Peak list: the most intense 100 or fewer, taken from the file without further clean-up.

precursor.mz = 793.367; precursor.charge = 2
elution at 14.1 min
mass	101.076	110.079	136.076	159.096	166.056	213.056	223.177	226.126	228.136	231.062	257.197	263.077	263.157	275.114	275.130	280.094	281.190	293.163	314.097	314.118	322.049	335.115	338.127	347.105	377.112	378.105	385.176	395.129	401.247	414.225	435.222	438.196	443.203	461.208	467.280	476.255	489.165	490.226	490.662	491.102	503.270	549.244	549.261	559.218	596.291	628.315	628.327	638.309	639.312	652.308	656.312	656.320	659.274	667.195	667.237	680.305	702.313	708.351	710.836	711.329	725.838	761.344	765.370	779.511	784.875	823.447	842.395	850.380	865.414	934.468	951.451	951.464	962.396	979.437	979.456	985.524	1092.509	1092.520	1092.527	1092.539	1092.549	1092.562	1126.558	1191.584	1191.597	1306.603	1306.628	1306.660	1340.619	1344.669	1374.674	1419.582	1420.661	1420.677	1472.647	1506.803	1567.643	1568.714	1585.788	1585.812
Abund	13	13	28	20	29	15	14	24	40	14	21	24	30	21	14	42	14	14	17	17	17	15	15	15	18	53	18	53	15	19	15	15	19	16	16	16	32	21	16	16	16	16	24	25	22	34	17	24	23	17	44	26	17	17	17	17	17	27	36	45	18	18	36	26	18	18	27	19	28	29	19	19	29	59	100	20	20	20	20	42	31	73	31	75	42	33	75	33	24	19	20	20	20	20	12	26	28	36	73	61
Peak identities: 166.056 = y1 +M[Oxidation] | 280.094 = y2 +N | 395.129 = y3 +D | 1472.647 = y11 | 228.136 = b2 +LN | 656.312 = b5 +YQH | 979.456 = b7 +HW | 490.226 = b7(2+) | 1092.539 = b8 +I | 1191.597 = b9 +V | 1306.628 = b10 +D | 1420.677 = b11 +N | 710.836 = b11(2+) | 377.112 = y3-H2O | 638.309 = b5-H2O | 951.464 = a7 | 461.208 = internal-HHW | 136.076 = immonium Y
Proposed peptide: LNYQHHWIVDNM[Oxidation] 99%
Mods: oxidation on M12
Theoretical neutral mass: 1584.7143 Da
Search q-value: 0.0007
Protein match: Transmembrane 9 superfamily member 2 (TM9SF2, Q99805)
Residues: 148-159
Species: Homo sapiens
Order not fixed by the main ion series: Y3-H5, H6-W7

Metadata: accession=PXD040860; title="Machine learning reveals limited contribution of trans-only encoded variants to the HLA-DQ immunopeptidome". This one is from Homo sapiens. The sample: run type: fraction series; strain: IHW09084; material: HLA-homozygous B lymphoblastoid cells; medium: RPMI with 15% fetal bovine serum and sodium pyruvate; extract: HLA-DQ-bound peptides (SPVL3 antibody affinity eluate); fraction: RP-HPLC fraction 21. The experiment did not involve protease digestion of the sample. The measurements were made on TripleTOF 5600.